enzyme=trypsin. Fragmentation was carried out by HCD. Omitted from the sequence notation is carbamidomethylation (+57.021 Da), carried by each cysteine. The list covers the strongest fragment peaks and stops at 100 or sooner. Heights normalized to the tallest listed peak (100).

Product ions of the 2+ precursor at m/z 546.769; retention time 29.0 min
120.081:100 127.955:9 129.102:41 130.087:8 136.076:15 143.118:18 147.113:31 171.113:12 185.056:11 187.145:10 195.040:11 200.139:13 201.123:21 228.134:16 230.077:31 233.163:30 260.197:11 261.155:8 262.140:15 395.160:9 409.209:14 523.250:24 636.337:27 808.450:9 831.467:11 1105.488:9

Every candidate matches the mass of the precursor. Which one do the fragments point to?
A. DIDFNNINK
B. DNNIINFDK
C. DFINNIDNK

B = DNNIINFDK. The counts of b and y ions that match are 2 for A, 6 for B and 2 for C.

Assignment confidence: 0.99
Ion assignments: 120.08 (immonium F), 129.10 (y1-H2O), 130.09 (y1-NH3), 147.11 (y1), 200.14 (int(NI-CO)), 228.13 (int(NI)), 230.08 (b2), 262.14 (y2), 409.21 (y3), 523.25 (y4), 636.34 (y5)